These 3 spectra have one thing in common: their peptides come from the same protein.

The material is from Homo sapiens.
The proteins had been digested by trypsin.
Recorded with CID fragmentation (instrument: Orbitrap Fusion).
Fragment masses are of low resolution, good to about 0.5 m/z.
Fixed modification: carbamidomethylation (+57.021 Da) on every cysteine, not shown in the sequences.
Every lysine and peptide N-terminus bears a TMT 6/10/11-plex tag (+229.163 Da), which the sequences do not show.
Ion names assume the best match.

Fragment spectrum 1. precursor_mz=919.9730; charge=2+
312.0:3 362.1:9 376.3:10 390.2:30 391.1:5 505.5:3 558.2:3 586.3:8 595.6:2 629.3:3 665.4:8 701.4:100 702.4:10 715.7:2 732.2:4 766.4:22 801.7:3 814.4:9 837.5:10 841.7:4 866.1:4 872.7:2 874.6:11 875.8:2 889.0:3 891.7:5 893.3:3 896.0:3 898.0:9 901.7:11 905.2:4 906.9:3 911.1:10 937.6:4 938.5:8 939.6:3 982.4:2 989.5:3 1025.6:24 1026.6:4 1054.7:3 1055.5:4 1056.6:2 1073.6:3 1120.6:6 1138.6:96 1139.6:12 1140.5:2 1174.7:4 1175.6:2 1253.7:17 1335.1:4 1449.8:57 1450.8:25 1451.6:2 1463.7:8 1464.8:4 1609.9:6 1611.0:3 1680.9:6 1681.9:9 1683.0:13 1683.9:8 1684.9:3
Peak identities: 362.1 a1; 376.3 y1; 390.2 b1; 391.1 b1 13C; 586.3 b3; 665.4 y3; 701.4 b4; 702.4 b4 13C; 766.4 y4; 814.4 b5; 837.5 y5; 911.1 p-H2O^2; 938.5 y6; 939.6 y6 13C; 1025.6 y7; 1026.6 y7 13C; 1055.5 b8-H2O; 1073.6 b8; 1120.6 y8-H2O; 1138.6 y8; 1139.6 y8 13C; 1174.7 b9; 1175.6 b9 13C; 1253.7 y9; 1449.8 y11; 1450.8 y11 13C; 1463.7 b11; 1464.8 b11 13C
Peptide: CPVDLSTATCEK (0.99)

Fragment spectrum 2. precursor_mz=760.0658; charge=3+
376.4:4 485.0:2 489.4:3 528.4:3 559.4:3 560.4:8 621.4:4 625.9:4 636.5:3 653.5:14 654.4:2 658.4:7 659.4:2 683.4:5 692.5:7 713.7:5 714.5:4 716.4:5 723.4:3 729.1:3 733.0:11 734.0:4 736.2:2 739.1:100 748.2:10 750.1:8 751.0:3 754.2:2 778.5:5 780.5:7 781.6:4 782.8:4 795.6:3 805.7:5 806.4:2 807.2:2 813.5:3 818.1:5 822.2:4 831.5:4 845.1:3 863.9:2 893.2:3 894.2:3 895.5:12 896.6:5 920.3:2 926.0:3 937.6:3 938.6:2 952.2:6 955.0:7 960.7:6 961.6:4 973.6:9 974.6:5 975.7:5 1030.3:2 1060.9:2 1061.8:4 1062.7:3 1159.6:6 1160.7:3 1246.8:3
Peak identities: 376.4 y1; 489.4 y2; 559.4 b3; 560.4 y8^2; 636.5 y3; 653.5 y10^2; 658.4 b4; 659.4 b4 13C; 692.5 b11^2; 723.4 y4; 750.1 b12^2; 778.5 b13^2; 780.5 y5; 895.5 y6; 896.6 y6 13C; 973.6 b7; 974.6 b7 13C; 1159.6 b9; 1160.7 b9 13C; 1246.8 b10
Peptide: VMVVVTDGESHDGSM[+15.9949]LK (0.99)

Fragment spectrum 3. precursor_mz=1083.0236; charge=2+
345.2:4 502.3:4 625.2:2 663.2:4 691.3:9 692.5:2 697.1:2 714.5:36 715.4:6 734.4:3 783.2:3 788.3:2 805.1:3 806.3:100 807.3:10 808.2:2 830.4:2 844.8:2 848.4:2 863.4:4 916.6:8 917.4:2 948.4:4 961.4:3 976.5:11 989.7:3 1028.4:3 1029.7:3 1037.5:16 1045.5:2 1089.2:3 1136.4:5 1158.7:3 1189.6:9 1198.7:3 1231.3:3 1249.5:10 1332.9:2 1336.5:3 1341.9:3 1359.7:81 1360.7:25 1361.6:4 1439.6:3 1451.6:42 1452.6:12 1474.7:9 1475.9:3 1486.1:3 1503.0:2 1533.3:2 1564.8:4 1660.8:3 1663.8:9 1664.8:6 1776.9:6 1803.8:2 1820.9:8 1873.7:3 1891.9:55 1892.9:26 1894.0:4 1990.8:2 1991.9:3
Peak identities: 345.2 b1; 502.3 y4; 663.2 a4; 691.3 b4; 692.5 b4 13C; 714.5 y6; 715.4 y6 13C; 788.3 b5-H2O; 806.3 b5; 807.3 b5 13C; 863.4 b6; 916.6 y8; 917.4 y8 13C; 948.4 a7; 976.5 b7; 1029.7 y9; 1136.4 b8; 1189.6 y10; 1249.5 b9; 1336.5 b10; 1341.9 y12-H2O; 1359.7 y12; 1360.7 y12 13C; 1451.6 b11; 1452.6 b11 13C; 1474.7 y13; 1475.9 y13 13C; 1564.8 b12; 1660.8 y15; 1663.8 b13; 1664.8 b13 13C; 1776.9 b14; 1803.8 y16-NH3; 1820.9 y16; 1891.9 b15; 1892.9 b15 13C
Peptide: DCGEDGLCISDLVLDVR (0.99)

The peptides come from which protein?
Integrin alpha-2 (ITGA2, P17301).

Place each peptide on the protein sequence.
CPVDLSTATCEK (83-94), VMVVVTDGESHDGSMLK (277-293), DCGEDGLCISDLVLDVR (788-804).

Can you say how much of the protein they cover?
46 of 1181 residues (4%).